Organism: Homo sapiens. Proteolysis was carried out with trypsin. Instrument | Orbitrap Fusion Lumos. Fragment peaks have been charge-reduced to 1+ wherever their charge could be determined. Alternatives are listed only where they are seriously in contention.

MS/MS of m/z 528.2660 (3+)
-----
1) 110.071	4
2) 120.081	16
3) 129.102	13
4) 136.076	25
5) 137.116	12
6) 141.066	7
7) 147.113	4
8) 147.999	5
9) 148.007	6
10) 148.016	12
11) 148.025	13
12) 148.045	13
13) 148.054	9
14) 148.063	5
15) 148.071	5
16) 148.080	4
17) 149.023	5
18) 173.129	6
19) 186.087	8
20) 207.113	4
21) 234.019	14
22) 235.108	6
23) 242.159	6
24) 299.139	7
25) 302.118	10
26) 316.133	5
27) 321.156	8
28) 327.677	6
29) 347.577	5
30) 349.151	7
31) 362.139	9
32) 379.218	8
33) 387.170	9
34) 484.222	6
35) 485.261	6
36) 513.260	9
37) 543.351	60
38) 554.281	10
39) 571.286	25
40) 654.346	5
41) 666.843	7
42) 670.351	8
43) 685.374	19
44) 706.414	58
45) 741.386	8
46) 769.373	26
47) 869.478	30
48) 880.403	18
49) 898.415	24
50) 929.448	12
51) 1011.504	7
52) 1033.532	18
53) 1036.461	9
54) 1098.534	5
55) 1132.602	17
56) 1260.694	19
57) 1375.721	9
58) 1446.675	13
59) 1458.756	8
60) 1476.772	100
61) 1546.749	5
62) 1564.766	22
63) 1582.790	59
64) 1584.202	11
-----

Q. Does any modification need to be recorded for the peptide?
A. Yes: a heavy SILAC label on K1 and a heavy SILAC label on K13.

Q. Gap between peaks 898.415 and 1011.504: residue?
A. Difference 113.089, in line with leucine or isoleucine (L/I) (residue mass 113.084).

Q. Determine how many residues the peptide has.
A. The peptide is 13 residues long.

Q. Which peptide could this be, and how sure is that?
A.
1. K[+8.0142]SNFSLEDFQHSK[+8.0142] (confidence 0.99)

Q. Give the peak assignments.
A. 1582.790 [prec], 769.373 [y6], 898.415 [y7], 685.374 [b6], 880.403 [y7-H2O], 120.081 [imm. F], 1446.675 [y12], 929.448 [b8], 137.116 [y1-H2O], 554.281 [b5-H2O], 379.218 [y3], 349.151 [int SNF], 1011.504 [y8], 485.261 [b4], 242.159 [y2], 327.677 [y5++], 654.346 [y5], 1098.534 [y9], 110.071 [imm. H]

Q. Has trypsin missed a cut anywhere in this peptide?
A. None.